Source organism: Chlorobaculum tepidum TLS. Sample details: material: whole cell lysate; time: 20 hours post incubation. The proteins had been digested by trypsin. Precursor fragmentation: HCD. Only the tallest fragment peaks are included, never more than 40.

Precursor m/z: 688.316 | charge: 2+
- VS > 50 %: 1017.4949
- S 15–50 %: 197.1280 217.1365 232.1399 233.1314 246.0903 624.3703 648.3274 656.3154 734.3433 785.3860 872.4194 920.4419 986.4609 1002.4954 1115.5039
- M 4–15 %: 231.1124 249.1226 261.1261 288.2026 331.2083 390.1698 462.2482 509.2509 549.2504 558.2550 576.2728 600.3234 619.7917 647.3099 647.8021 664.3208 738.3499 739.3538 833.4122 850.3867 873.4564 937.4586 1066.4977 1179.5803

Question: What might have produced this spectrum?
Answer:
1. M[Oxidation]LENSHWMVGR (prob. 99%)

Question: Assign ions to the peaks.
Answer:
- b2-CH4SO, 197.13
- y2, 232.14
- a2, 233.13
- b2, 261.13
- y3, 331.21
- b3, 390.17
- y4, 462.25
- y9-H2O^2, 549.25
- y9^2, 558.26
- y5, 648.33
- parent-CH4SO^2, 656.32
- y6, 785.39
- b7-CH4SO, 850.39
- y7, 872.42
- y8, 986.46
- y9, 1115.50
Further peaks fit a co-eluting peptide: GGMLPSVSASAGGER/2 at m/z 688.34, with b3 246.09, y6 576.27, y7 647.31, y8 734.34, y9 833.41, y10 920.44, y11 1017.49